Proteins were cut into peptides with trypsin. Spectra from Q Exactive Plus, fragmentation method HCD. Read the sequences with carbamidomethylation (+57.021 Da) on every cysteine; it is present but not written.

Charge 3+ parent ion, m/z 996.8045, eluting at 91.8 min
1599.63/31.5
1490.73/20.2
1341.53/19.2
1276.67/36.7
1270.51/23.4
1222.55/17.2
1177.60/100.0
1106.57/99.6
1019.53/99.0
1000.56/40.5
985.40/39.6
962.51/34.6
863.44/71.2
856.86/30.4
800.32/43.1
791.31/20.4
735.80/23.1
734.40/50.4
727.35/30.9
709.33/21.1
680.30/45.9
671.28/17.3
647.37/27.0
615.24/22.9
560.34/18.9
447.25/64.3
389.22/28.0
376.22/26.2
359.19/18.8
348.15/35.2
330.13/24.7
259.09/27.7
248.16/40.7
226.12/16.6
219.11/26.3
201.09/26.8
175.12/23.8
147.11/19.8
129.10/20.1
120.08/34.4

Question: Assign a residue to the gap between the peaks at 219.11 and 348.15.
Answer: Between the peaks lies a gap of 129.04, matching glutamate (E), for which the residue mass is 129.04.

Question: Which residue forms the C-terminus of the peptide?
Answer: That is lysine (K).

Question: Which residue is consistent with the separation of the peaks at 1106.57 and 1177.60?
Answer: The residue matching the gap of 71.03 is alanine (A), residue mass 71.04.

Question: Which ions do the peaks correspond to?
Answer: 147.11 y(1) +K, 248.16 y(2) +T, 376.22 y(3) +Q, 447.25 y(4) +A, 560.34 y(5) +I, 647.37 y(6) +S, 734.40 y(7) +S, 863.44 y(8) +E, 962.51 y(9) +V, 1019.53 y(10) +G, 1106.57 y(11) +S, 1177.60 y(12) +A, 1276.67 y(13) +V, 219.11 b(2) +FA, 348.15 b(3) +E, 680.30 b(6) +FGQ, 985.40 b(9) +SAM(+15.99), 1270.51 b(12) +GPM, 1599.63 b(15) +AEE, 129.10 y(1)-H2O, 359.19 y(3)-NH3, 201.09 AE internal, 259.09 EE internal, 330.13 AEE internal, 120.08 F immonium

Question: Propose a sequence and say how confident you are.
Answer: FAEFGQSAM(+15.99)GPMAEELVASGVESSIAQTK
Certainty: probable
Next best: FAEFGQSAMGPM(+15.99)AEELVASGVESSIAQTK [unlikely]
The site of the modification is ambiguous.

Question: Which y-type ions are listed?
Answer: y1, y2, y3, y4, y5, y6, y7, y8, y9, y10, y11, y12 and y13.

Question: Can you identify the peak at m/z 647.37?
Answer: The ion observed at m/z 647.37 is y(6). It represents the last 6 residues (SIAQTK), charge 1+.

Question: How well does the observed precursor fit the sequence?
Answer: By calculation the m/z is 996.8037, which means an error of +0.8 ppm.

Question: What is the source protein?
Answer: transaldolase (AXG93_1913s1360, A0A176WJJ3), residues 559 to 587 (other genes whose proteins hold it: 1).